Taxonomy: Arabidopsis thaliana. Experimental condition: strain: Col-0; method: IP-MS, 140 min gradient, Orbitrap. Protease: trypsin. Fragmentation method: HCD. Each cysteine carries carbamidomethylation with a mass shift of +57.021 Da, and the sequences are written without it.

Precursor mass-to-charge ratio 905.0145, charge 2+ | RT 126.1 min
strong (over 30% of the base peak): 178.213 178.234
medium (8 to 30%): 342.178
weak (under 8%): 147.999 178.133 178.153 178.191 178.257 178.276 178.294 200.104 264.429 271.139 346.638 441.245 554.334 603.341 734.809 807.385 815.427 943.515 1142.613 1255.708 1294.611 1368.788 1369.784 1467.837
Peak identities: 342.178 -> b4 | 1142.613 -> y10 | 271.139 -> b3 | 441.245 -> b5 | 815.427 -> y7 | 1255.708 -> y11 | 943.515 -> y8 | 1369.784 -> y12 isotope | 1368.788 -> y12 | 1467.837 -> y13 | 554.334 -> b6 | 603.341 -> y5 | 200.104 -> b2
Top candidate: (carb)-GVAAVILAQKPDDLLSR [80%] / something unlisted [20%]